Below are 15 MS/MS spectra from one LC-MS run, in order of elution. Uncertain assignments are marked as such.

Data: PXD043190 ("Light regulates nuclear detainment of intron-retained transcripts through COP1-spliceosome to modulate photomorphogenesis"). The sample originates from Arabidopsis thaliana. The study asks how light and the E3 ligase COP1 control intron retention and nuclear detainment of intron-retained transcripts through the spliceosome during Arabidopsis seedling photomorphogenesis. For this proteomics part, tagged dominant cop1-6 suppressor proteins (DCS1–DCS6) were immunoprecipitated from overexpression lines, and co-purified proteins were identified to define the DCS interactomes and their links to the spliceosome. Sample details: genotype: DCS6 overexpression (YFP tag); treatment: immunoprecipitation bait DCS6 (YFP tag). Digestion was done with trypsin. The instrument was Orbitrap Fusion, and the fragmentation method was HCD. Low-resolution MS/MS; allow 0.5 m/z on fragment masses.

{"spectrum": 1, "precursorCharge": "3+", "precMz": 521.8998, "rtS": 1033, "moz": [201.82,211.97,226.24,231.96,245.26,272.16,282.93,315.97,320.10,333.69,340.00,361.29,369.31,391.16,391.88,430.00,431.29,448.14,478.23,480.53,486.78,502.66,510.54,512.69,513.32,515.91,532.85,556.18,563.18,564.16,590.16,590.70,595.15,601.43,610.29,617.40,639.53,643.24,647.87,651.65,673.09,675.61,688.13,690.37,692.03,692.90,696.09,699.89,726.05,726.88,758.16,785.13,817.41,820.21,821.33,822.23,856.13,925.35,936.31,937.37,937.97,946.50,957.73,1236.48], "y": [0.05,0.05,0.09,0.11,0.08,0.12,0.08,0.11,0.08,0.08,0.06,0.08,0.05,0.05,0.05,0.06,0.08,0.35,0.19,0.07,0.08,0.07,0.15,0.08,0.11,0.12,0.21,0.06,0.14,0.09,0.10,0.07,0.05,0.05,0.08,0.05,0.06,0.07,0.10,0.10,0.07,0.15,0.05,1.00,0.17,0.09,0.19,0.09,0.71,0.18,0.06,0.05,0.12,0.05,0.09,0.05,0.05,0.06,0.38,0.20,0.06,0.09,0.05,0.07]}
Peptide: LASGGNKDEEDSEGR
Reliability: 99%
Next best: none found
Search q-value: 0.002
Cleavage: one end was not made by the enzyme
Peaks accounted for:
690.37,y13++
726.05,y14++
936.31,y8
448.14,y4
532.85,y9++
937.37,y8 iso1
563.18,y5
515.91,prec-H2O+++
272.16,b3
231.96,y2
590.16,y10++
821.33,y7
610.29,b7-H2O
822.23,y7 iso1

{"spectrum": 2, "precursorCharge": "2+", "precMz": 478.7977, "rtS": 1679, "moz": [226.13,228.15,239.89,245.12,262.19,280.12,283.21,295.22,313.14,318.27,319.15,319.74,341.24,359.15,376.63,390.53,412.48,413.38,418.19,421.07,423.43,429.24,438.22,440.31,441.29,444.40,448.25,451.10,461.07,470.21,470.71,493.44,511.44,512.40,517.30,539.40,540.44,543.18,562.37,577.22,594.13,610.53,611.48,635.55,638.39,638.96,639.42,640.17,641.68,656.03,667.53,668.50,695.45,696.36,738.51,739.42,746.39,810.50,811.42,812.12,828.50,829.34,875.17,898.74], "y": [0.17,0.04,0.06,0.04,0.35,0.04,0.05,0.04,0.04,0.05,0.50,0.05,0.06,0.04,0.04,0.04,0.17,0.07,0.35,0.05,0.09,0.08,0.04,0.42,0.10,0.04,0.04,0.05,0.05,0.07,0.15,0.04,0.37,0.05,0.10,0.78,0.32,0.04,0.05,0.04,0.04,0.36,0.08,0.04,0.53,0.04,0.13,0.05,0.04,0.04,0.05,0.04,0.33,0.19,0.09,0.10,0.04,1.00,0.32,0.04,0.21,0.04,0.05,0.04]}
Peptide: RAIVVVGDK
Reliability: 99%
Next best: none found
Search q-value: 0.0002
Cleavage: one end was not made by the enzyme
Peaks accounted for:
810.50,b8
539.40,b5
638.39,b6
319.15,y3
440.31,b4
262.19,y2
418.19,y4
695.45,b7
540.44,b5 iso1
811.42,b8 iso1
696.36,b7 iso1
441.29,b4 iso1
517.30,y5
341.24,b3
245.12,y2-NH3
313.14,a3
228.15,b2

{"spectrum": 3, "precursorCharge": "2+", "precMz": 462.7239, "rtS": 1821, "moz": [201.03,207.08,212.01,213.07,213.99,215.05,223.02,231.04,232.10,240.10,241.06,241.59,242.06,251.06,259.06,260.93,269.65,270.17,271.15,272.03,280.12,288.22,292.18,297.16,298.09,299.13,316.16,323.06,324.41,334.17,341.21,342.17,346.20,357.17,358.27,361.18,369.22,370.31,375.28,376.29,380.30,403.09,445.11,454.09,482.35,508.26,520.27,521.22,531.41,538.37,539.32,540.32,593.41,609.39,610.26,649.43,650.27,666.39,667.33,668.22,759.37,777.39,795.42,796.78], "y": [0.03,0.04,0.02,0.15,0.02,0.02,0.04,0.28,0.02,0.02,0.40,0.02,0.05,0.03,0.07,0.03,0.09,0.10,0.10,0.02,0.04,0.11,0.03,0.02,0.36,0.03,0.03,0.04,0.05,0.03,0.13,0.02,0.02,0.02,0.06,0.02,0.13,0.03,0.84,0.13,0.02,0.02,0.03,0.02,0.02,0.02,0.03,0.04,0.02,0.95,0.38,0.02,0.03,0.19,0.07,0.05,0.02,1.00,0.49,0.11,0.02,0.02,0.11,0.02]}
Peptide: EEGAYSLR
Reliability: 99%
Next best: none found
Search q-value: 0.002
Cleavage: one end was not made by the enzyme
Peaks accounted for:
666.39,y6
538.37,y4
375.28,y3
667.33,y6 iso1
241.06,b2-H2O
539.32,y4 iso1
298.09,b3-H2O
231.04,a2
609.39,y5
376.29,y3 iso1
369.22,b4-H2O
288.22,y2
795.42,y7
271.15,y2-NH3
269.65,y4++
259.06,b2
610.26,y5 iso1
358.27,y3-NH3
649.43,y6-NH3
521.22,y4-NH3
316.16,b3
370.31,b4-H2O iso1
520.27,y4-H2O
357.17,y3-H2O
650.27,y6-NH3 iso1

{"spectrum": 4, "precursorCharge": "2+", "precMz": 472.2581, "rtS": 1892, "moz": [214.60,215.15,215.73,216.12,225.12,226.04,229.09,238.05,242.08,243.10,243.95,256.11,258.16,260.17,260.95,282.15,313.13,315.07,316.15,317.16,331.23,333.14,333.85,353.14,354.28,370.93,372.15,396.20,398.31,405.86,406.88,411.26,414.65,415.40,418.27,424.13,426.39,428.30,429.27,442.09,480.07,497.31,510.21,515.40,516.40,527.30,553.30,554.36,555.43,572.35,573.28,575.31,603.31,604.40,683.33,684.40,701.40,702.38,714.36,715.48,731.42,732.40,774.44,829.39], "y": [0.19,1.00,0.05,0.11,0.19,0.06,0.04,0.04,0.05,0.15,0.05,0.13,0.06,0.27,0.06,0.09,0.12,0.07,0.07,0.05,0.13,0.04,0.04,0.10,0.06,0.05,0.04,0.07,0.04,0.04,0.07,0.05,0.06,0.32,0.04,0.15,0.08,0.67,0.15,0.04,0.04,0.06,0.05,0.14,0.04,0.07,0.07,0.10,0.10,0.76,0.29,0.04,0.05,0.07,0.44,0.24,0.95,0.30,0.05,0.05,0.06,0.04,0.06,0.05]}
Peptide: EIEGSPALK
Reliability: 99%
Next best: none found
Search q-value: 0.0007
Cleavage: one end was not made by the enzyme
Peaks accounted for:
215.15,a2
701.40,y7
572.35,y6
428.30,y4
702.38,y7 iso1
573.28,y6 iso1
260.17,y2
225.12,b2-H2O
214.60,y4++
243.10,b2
515.40,y5
331.23,y3
554.36,y6-H2O
497.31,y5-H2O
516.40,y5 iso1

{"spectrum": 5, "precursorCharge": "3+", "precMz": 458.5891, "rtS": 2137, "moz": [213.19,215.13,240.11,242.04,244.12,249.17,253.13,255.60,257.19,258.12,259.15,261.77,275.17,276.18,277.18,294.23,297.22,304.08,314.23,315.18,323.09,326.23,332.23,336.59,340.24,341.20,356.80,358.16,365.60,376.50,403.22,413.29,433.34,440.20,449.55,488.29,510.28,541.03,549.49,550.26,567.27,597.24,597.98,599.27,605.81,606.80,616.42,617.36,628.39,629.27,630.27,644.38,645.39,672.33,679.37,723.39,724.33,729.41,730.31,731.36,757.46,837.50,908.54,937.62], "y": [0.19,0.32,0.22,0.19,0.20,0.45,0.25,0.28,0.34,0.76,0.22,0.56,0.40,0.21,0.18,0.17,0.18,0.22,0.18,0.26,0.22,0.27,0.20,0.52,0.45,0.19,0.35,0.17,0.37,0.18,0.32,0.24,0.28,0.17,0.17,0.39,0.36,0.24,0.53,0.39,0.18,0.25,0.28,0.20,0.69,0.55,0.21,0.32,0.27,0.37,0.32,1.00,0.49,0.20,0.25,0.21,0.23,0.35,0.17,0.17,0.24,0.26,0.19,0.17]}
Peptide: YLRPNLENVQK
Reliability: 99%
Next best: none found
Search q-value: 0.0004
Cleavage: one end was not made by the enzyme
Peaks accounted for:
644.38,b5
605.81,y10++
549.49,y9++
645.39,b5 iso1
249.17,a2
275.17,y2
488.29,y4
365.60,y6++
257.19,y2-H2O
617.36,y5
433.34,b3
757.46,b6

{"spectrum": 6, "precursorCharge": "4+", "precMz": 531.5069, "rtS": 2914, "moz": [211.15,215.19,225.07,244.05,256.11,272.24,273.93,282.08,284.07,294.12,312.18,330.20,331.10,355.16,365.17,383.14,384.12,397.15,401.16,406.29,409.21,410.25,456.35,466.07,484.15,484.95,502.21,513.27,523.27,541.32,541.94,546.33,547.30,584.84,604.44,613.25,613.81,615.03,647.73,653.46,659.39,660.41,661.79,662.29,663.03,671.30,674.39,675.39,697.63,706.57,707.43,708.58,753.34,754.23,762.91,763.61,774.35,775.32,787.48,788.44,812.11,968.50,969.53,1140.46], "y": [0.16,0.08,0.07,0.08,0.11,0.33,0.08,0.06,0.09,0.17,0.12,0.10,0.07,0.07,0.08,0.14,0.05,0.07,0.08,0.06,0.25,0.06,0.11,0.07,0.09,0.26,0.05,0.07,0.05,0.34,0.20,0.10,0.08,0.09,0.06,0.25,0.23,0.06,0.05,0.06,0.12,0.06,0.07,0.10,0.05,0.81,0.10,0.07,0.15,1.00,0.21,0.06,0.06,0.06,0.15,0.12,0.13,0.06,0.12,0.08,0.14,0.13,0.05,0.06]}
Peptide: DASLALPDSVEGYNSRM(ox)GKP
Reliability: 65%
Next best: none found
Peaks accounted for:
671.30,y12++
484.95,y8++ or b10++
968.50,y8
787.48,y7-H2O
256.11,b3-H2O
674.39,y6-NH3
284.07,y3-NH3
788.44,y7-H2O iso1
273.93,b3
244.05,y2
513.27,y9++
604.44,y5

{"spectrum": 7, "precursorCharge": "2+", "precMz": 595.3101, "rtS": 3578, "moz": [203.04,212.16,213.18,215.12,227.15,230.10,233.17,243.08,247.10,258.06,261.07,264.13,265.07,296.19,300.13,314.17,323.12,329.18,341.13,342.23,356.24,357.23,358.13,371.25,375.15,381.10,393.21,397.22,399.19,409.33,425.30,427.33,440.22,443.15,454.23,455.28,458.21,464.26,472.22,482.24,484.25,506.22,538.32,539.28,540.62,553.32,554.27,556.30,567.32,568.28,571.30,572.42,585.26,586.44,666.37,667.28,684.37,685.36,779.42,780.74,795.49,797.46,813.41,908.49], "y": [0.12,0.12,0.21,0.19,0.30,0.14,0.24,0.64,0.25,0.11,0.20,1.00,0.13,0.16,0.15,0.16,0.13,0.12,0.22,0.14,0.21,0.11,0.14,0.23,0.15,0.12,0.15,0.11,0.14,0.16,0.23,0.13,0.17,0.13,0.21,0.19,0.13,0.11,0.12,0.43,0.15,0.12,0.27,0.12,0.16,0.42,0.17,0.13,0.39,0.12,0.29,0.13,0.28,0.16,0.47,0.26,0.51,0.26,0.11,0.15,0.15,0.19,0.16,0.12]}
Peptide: ILEQTVIEMN
Reliability: 99%
Next best: none found
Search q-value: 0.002
Cleavage: one end was not made by the enzyme
Peaks accounted for:
264.13,y2
684.37,b6
666.37,b6-H2O
567.32,b5-H2O
227.15,b2
585.26,b5
685.36,b6 iso1
667.28,b6-H2O iso1
247.10,y2-NH3
356.24,b3
797.46,b7
393.21,y3
375.15,y3-H2O
484.25,b4
908.49,b8-H2O
506.22,y4
779.42,b7-H2O

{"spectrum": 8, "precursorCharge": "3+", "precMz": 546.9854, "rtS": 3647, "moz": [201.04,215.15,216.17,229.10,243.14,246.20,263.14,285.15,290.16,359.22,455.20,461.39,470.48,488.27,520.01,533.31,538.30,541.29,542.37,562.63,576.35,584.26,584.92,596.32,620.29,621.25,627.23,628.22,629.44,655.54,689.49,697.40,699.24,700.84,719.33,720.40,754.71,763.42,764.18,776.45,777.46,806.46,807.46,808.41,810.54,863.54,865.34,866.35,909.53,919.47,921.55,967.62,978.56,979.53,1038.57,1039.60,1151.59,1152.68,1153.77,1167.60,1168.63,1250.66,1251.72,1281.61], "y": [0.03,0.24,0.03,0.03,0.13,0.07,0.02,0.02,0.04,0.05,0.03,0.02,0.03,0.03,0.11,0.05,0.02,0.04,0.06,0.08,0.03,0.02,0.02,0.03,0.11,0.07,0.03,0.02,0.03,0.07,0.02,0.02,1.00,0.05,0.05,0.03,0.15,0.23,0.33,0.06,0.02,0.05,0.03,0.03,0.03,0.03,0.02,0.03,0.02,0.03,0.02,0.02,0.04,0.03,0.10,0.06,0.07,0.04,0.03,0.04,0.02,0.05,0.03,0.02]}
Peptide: IESADRPGLLVELVK
Reliability: 98%
Next best: none found
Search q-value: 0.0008
Cleavage: one end was not made by the enzyme
Peaks accounted for:
699.24,y13++
215.15,a2
763.42,y14++
754.71,y14-H2O++
243.14,b2
620.29,y11++
1151.59,b11
246.20,y2
359.22,y3
1152.68,b11 iso1
488.27,y4
576.35,b11++
967.62,y9
697.40,b13++

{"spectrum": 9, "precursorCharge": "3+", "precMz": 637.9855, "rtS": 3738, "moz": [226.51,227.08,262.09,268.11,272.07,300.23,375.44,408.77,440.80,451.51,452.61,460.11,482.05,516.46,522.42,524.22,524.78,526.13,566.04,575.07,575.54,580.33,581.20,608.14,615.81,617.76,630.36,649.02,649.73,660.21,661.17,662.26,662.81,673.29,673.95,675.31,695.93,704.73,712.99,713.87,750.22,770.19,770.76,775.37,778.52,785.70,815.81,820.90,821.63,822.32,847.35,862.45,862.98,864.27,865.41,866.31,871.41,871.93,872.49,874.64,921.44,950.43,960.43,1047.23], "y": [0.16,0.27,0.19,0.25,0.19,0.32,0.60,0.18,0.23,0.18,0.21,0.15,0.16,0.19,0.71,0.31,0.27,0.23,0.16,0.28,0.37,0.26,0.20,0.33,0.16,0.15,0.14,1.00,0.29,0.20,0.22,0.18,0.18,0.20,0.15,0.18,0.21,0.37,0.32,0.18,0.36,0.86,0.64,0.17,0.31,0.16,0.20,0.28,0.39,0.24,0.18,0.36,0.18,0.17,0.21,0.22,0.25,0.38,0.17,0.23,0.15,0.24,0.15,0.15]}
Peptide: ADNQHLVSPEAIDFLDK
Reliability: 99%
Next best: none found
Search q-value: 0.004
Cleavage: one end was not made by the enzyme
Peaks accounted for:
522.42,y4
375.44,y3
821.63,y7
750.22,y6
778.52,b7
524.22,y9++
950.43,y8
874.64,b16-H2O++
865.41,b8
695.93,b13++
262.09,y2 or y4++
482.05,b9++
673.95,y12++
617.76,y11++
921.44,y16++

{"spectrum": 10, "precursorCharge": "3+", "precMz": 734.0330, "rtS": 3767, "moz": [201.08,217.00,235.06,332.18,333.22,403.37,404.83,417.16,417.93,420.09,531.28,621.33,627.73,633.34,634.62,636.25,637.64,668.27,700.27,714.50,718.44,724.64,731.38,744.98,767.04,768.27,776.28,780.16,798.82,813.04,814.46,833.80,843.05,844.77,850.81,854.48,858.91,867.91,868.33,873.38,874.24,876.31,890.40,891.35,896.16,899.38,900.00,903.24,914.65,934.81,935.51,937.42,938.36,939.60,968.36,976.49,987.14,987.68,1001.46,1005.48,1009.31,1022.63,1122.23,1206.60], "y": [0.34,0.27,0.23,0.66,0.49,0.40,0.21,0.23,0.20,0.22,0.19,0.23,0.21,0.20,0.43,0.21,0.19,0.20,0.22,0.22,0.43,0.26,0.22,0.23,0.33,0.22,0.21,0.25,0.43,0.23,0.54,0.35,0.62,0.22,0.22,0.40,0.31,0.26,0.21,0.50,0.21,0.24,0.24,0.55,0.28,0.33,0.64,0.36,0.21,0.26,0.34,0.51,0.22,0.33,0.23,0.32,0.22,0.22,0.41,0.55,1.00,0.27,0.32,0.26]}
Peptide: ALFANSPFTEGKPNGFLSM(ox)R
Reliability: 35%
Next best: none found
Peaks accounted for:
332.18,b3
937.42,y8
798.82,y14++
403.37,b4
899.38,y16++
934.81,y17++
938.36,y8 iso1

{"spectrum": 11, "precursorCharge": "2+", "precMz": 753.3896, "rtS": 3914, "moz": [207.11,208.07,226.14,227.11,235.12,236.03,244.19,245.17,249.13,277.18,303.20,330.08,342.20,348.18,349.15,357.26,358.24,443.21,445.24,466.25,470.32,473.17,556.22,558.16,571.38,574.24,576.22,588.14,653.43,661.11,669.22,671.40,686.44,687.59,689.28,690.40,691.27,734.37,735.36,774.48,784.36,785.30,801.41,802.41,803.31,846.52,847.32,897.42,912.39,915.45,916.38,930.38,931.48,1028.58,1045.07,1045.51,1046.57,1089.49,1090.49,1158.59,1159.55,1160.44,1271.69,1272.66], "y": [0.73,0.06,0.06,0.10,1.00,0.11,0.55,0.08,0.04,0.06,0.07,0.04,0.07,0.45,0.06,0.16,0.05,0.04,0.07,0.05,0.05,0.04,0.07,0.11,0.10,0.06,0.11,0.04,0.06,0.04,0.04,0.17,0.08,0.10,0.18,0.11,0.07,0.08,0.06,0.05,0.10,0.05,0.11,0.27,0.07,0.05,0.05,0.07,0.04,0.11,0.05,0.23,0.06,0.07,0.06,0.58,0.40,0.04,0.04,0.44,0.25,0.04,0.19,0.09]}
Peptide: AYLLDEDDTLLPK
Reliability: 99%
Next best: none found
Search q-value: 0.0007
Cleavage: one end was not made by the enzyme
Peaks accounted for:
235.12,b2
207.11,a2
1045.51,y9
244.19,y2
348.18,b3
1158.59,y10
1046.57,y9 iso1
802.41,b7-H2O
1159.55,y10 iso1
930.38,y8
1271.69,y11
357.26,y3
558.16,b5-H2O
801.41,y7
576.22,b5
227.11,y2-NH3
784.36,y7-NH3
571.38,y5
1272.66,y11 iso1
686.44,y6
803.31,b7-H2O iso1
931.48,y8 iso1
226.14,y2-H2O
470.32,y4
358.24,y3 iso1
785.30,y7-NH3 iso1
443.21,b4-H2O
912.39,y8-H2O

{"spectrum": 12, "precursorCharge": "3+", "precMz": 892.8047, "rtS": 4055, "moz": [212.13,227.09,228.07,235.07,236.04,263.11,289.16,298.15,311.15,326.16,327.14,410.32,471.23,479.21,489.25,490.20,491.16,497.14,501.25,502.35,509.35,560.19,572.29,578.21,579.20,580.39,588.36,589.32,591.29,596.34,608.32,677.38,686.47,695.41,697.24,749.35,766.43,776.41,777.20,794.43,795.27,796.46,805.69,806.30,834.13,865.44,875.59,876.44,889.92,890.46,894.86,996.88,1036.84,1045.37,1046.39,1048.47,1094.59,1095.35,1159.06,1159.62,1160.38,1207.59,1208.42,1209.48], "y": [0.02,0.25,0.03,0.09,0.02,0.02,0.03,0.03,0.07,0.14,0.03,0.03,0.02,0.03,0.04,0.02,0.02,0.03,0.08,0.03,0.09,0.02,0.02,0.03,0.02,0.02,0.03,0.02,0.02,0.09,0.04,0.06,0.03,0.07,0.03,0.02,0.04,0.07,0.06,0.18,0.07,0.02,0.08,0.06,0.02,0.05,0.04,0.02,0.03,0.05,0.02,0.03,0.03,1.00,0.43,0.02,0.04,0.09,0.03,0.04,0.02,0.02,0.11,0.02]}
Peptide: DFPEVPNVLLRPTPGATSVNAPDAAK
Reliability: 90%
Next best: none found
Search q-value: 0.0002
Cleavage: one end was not made by the enzyme
Peaks accounted for:
1045.37,y21++
235.07,a2
805.69,y24+++
501.25,y5
489.25,b4
1094.59,y22++
588.36,b5
686.47,y7
502.35,y5 iso1
1159.06,y23++
289.16,y3
889.92,y18++
572.29,y6
1207.59,y24++
263.11,b2

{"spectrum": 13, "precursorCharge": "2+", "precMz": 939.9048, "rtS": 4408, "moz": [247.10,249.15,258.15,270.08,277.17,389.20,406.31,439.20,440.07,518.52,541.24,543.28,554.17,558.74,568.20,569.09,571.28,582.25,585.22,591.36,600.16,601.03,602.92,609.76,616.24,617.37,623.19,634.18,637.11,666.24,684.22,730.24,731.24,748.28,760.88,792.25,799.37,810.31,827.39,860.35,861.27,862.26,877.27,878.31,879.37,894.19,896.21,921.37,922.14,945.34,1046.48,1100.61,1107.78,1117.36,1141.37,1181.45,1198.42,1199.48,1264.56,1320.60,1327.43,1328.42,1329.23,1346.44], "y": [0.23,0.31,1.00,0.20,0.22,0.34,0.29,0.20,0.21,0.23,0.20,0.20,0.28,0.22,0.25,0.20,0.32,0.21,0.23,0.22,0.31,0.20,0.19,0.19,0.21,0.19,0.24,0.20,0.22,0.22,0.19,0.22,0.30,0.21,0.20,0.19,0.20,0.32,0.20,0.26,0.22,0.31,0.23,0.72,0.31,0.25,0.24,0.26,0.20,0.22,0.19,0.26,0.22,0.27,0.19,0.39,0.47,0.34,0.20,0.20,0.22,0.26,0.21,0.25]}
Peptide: QYNLDNMM(ox)DGFYIAPA
Reliability: 80%
Next best: QYNLDNM(ox)MDGFYIAPA, probability 5%
Peaks accounted for, assuming the first:
258.15,y3
1198.42,b10
1181.45,b10-NH3
389.20,b3-NH3
1199.48,b10 iso1
862.26,b7-NH3
731.24,b6-NH3
406.31,b3
1328.42,b11-NH3
1327.43,b11-H2O
730.24,b6-H2O
616.24,b5-H2O
1329.23,b11-NH3 iso1
748.28,b6
634.18,b5
1141.37,b9

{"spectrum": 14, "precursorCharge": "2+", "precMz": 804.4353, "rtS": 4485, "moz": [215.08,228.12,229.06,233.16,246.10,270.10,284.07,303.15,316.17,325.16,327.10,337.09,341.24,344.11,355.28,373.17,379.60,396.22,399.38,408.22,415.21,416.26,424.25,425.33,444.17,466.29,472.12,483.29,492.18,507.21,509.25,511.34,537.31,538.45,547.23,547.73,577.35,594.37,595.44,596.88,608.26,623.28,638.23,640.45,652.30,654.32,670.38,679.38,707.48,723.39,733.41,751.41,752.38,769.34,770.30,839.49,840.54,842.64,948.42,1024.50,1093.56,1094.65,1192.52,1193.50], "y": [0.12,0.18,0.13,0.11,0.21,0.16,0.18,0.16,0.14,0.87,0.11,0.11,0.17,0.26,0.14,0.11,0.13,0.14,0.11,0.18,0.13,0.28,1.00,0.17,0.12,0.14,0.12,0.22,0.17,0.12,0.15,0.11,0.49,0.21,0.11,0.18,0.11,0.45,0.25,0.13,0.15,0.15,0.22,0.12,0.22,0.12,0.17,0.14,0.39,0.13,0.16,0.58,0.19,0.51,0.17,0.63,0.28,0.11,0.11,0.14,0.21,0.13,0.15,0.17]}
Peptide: VDEAGPSIPVQVIGLN
Reliability: 99%
Next best: none found
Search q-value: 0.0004
Cleavage: one end was not made by the enzyme
Peaks accounted for:
839.49,y8
751.41,b8-H2O
769.34,b8
416.26,y4
840.54,y8 iso1
344.11,b3
638.23,b7-H2O
246.10,y2
1093.56,b11
752.38,b8-H2O iso1
228.12,y2-H2O
770.30,b8 iso1
303.15,y3
1192.52,b12
316.17,a3
1094.65,b11 iso1
415.21,b4
215.08,b2
444.17,a5
472.12,b5

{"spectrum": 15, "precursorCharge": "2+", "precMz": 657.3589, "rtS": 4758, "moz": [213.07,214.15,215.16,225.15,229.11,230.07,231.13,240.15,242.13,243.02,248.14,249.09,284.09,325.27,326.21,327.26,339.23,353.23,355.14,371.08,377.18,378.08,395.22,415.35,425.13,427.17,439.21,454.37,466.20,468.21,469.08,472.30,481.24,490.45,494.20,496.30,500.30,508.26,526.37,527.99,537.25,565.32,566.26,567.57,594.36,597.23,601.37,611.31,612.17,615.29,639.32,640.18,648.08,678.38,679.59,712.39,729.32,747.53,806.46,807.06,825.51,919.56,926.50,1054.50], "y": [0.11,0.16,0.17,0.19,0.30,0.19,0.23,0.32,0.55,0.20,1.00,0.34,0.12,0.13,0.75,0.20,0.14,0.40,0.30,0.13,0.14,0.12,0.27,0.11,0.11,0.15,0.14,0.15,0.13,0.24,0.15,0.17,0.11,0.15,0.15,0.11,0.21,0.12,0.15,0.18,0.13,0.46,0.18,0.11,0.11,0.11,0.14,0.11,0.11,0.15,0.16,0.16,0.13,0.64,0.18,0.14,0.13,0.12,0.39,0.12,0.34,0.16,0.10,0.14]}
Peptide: LQPIDPAAIFTQ
Reliability: 99%
Next best: none found
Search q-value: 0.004
From protein: AP-4 complex subunit mu (AP4M, Q9SB50)
Cleavage: one end was not made by the enzyme
Peaks accounted for:
248.14,y2
242.13,b2
806.46,b8
395.22,y3
231.13,y2-NH3
225.15,b2-NH3
214.15,a2
919.56,b9
377.18,y3-H2O
339.23,b3
747.53,y7
508.26,y4